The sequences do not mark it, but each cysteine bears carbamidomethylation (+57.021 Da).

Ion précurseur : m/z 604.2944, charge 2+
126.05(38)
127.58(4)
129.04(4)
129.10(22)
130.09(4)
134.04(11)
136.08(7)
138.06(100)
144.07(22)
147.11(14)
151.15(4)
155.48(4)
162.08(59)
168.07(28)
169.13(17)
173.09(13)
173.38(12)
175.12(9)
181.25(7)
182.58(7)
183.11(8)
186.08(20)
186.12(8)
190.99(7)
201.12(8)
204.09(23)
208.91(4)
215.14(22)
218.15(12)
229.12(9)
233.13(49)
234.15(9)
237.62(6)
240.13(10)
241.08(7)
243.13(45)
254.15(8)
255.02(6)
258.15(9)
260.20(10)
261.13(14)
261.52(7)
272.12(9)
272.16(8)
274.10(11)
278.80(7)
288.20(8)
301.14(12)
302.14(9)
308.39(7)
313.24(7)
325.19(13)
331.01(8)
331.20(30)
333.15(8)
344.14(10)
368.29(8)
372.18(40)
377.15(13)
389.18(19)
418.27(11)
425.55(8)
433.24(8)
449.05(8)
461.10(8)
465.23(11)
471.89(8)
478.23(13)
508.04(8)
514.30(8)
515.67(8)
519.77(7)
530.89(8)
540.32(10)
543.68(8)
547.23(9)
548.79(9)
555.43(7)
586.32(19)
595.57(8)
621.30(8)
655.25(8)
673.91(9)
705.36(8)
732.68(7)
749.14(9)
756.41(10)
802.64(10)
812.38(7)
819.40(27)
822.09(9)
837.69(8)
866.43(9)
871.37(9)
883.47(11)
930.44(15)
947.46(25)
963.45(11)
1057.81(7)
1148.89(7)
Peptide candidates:
- M(+15.99)LQNVQM(+15.99)PSK, 99%
Molecular formula: C49H86N14O17S2 | Theoretical neutral mass: 1206.5737 Da | Bonds covered: 7 of 9 | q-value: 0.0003 | Order taken from the database: M1-L2, V5-Q6
Matched peaks: {"129.10": "y1-H2O", "130.09": "y1-NH3", "147.11": "y1", "233.13": "a2", "234.15": "y2", "261.13": "b2", "325.19": "b3-CH4SO", "331.20": "y3", "389.18": "b3", "465.23": "y8-H2O^2", "478.23": "y4", "705.36": "y6", "819.40": "y7", "883.47": "y8-CH4SO", "930.44": "y8-NH3", "947.46": "y8"}

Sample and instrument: Recorded for this sample: organism: human gut microbiota; material: fecal microbes (stool). The protease used was trypsin. These are HCD spectra acquired on Orbitrap Fusion.